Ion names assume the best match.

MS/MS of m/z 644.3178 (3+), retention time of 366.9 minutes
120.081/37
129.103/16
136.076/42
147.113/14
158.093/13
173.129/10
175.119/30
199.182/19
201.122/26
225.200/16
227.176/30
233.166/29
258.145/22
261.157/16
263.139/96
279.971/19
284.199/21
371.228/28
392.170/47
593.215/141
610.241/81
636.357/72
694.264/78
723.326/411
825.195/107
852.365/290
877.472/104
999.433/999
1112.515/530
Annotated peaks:
| m/z | ion |
|---|---|
| 120.081 | immonium F |
| 136.076 | immonium Y |
| 158.093 | y1-NH3 |
| 173.129 | internal SL-CO |
| 175.119 | y1 |
| 199.182 | internal II-CO |
| 201.122 | internal SL |
| 227.176 | internal II |
| 233.166 | internal LF-CO |
| 258.145 | internal SLG |
| 261.157 | internal LF |
| 284.199 | internal LGI |
| 371.228 | internal SLGI |
| 392.170 | y3 |
| 593.215 | y4-NH3 |
| 610.241 | y4 |
| 723.326 | y5 |
| 852.365 | y6 |
| 999.433 | y7 |
| 1112.515 | y8 |
Proposed sequence: DGYSLGIILFELW[Dioxidation]C[Carbamidomethyl]GR
Assignment confidence: 40%

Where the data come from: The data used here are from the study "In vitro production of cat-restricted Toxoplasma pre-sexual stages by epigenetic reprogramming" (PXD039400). Species listed for the study: Homo sapiens and Toxoplasma gondii RH. The sample: strain: RH AP2XII-1 mAID / AP2XI-2 mAID; material: infected human foreskin fibroblast cells; genotype: AP2XII-1 and AP2XI-2 conditional double knockdown (auxin-inducible degron); treatment: indole-3-acetic acid (AP2 depletion); time: 48 h; medium: DMEM with 10% fetal bovine serum. Digestion enzyme: trypsin. Recorded on Q Exactive HF.